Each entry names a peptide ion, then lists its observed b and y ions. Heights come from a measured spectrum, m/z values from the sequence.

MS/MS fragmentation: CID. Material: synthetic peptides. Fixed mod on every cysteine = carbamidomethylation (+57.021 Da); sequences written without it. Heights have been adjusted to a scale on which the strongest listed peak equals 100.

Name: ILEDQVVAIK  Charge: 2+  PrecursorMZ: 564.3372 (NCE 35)
'227.175','21' [b2] | '260.197','4' [y2] | '331.234','16' [y3] | '356.218','4' [b3] | '430.302','8' [y4] | '451.253','2' [y8++]
'471.245','3' [b4] | '507.795','7' [y9++] | '529.371','4' [y5] | '599.304','2' [b5] | '657.429','5' [y6] | '698.372','5' [b6]
'772.456','19' [y7] | '797.440','12' [b7] | '868.477','6' [b8] | '901.499','100' [y8] | '981.562','20' [b9] | '1014.583','7' [y9]

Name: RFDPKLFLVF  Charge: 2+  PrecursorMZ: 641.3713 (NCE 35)
'265.155','7' [y2] | '304.177','3' [b2] | '379.221','1' [b6++] | '419.204','100' [b3] | '452.756','7' [b7++] | '509.298','25' [b8++]
'516.257','5' [b4] | '525.307','2' [y4] | '558.832','90' [b9++] | '563.321','1' [y9++] | '644.352','3' [b5] | '757.436','9' [b6]
'863.539','43' [y7] | '904.504','8' [b7] | '1017.588','8' [b8] | '1116.656','2' [b9]

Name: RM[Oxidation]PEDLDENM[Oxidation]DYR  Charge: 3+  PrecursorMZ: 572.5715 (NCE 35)
'175.119','12' [y1] | '201.102','4' [b3++] | '227.108','4' [y3++] | '265.623','2' [b4++] | '300.626','7' [y4++] | '304.144','28' [b2]
'323.137','6' [b5++] | '338.182','58' [y2] | '357.647','42' [y5++] | '379.679','38' [b6++] | '401.197','4' [b3] | '422.169','39' [y6++]
'437.192','60' [b7++] | '453.209','66' [y3] | '479.682','59' [y7++] | '501.713','100' [b8++] | '530.239','21' [b4] | '536.224','27' [y8++]
'558.735','37' [b9++] | '593.738','4' [y9++] | '600.245','53' [y4] | '632.253','78' [b10++] | '645.266','70' [b5] | '658.259','2' [y10++]
'689.766','50' [b11++] | '706.785','17' [y11++] | '714.288','97' [y5] | '758.350','87' [b6] | '771.298','59' [b12++] | '780.303','1' [y12++]
'843.330','40' [y6] | '873.377','52' [b7] | '958.357','31' [y7] | '1002.420','22' [b8] | '1116.463','2' [b9]

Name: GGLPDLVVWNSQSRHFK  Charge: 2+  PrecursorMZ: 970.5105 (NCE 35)
'294.181','3' [y2] | '325.187','1' [b4] | '431.240','6' [y3] | '440.214','5' [b5] | '553.298','8' [b6] | '587.341','5' [y4]
'595.297','5' [y9++] | '644.831','5' [y10++] | '652.366','18' [b7] | '674.373','14' [y5] | '694.365','9' [y11++] | '751.435','87' [b8]
'755.394','5' [b14++] | '802.432','8' [y6] | '808.421','3' [y13++] | '823.924','51' [b15++] | '856.947','96' [y14++] | '889.464','25' [y7]
'897.458','100' [b16++] | '913.489','16' [y15++] | '937.514','43' [b9] | '942.000','8' [y16++] | '1003.507','40' [y8] | '1051.557','1' [b10]
'1138.589','4' [b11] | '1189.586','81' [y9] | '1266.648','5' [b12] | '1288.655','86' [y10] | '1353.680','4' [b13] | '1387.723','27' [y11]
'1500.807','6' [y12] | '1509.781','23' [b14] | '1615.834','4' [y13] | '1646.840','9' [b15] | '1712.887','5' [y14]

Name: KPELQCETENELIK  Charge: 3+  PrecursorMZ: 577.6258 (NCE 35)
'226.155','7' [b2] | '260.197','9' [y2] | '298.674','11' [b5++] | '355.198','5' [b3] | '373.281','9' [y3] | '378.689','12' [b6++]
'423.732','25' [y7++] | '443.210','64' [b7++] | '468.282','16' [b4] | '488.253','2' [y8++] | '493.734','38' [b8++] | '502.324','7' [y4]
'558.255','21' [b9++] | '568.269','43' [y9++] | '596.340','39' [b5] | '615.277','11' [b10++] | '616.366','34' [y5] | '632.298','7' [y10++]
'679.798','12' [b11++] | '688.840','4' [y11++] | '736.340','29' [b12++] | '745.409','46' [y6] | '753.361','7' [y12++] | '756.371','12' [b6]
'792.882','100' [b13++] | '846.457','73' [y7] | '885.413','12' [b7] | '975.499','14' [y8] | '986.461','4' [b8] | '1135.530','5' [y9]

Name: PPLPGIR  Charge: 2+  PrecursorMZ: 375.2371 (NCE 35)
'175.119','22' [y1] | '195.113','6' [b2] | '221.642','8' [y4++] | '278.184','5' [y5++] | '288.203','3' [y2] | '308.197','22' [b3]
'326.711','74' [y6++] | '345.224','11' [y3] | '405.250','1' [b4] | '442.277','100' [y4] | '462.271','2' [b5] | '555.361','27' [y5]
'575.355','9' [b6] | '652.414','78' [y6]

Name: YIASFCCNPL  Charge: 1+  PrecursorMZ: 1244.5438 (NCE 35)
'435.224','12' [b4] | '503.228','4' [y4] | '582.292','9' [b5] | '663.259','19' [y5] | '742.323','7' [b6] | '810.327','15' [y6]
'897.359','19' [y7] | '902.354','13' [b7] | '968.396','36' [y8] | '1016.396','100' [b8] | '1081.480','1' [y9] | '1113.449','15' [b9]

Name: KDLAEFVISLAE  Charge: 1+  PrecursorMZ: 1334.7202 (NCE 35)
'428.250','1' [b4] | '532.298','1' [y5] | '557.293','4' [b5] | '704.361','8' [b6] | '803.430','23' [b7] | '916.514','55' [b8]
'1003.546','27' [b9] | '1116.630','100' [b10] | '1187.667','99' [b11]

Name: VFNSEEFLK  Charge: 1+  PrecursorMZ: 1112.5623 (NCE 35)
'361.187','12' [b3] | '407.265','73' [y3] | '448.219','12' [b4] | '536.308','100' [y4] | '577.262','13' [b5] | '665.350','33' [y5]
'706.304','60' [b6] | '752.383','70' [y6] | '853.373','75' [b7] | '866.425','100' [y7] | '966.457','60' [b8] | '1013.494','25' [y8]